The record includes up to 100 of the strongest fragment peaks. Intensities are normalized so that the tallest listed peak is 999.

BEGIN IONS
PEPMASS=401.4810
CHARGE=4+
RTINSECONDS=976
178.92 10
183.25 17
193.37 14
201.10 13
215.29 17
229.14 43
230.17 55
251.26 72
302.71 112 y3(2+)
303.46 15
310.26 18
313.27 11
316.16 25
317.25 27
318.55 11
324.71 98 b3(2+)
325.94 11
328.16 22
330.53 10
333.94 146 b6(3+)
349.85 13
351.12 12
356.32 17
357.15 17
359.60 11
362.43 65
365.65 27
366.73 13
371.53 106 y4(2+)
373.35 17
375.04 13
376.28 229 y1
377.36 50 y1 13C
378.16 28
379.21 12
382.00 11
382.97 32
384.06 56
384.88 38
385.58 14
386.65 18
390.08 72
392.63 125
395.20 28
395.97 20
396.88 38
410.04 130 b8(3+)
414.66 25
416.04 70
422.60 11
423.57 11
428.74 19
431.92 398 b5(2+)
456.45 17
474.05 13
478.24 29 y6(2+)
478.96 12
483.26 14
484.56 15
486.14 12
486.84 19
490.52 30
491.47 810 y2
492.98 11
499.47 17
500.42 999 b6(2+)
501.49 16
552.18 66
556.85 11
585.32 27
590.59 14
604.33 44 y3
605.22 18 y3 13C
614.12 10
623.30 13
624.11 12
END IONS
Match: (tmt)-RDFVDHLDK(tmt) (99%)
Modified residues: a TMT 6/10/11-plex tag on the N-terminus and a TMT 6/10/11-plex tag on K9 | Elemental formula: C66[13C]8H117N17[15N]2O20 | Monoisotopic mass: 1601.8931 Da | Bond coverage: 5 of 8 | From protein: Beta-arrestin-2 (ARRB2, P32121) | Organism: Homo sapiens

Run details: The sample material stems from Homo sapiens. The sample: material: cells (streptavidin-enriched proximity-labeled proteins); genotype: doxycycline-inducible AT1R-APEX overexpression; extract: biotin-streptavidin enrichment; method: TMT multiplexed labeling, Orbitrap. Cleaved with trypsin. Fragmentation | CID. Fragments were measured at unit resolution, so match them within 0.5 m/z.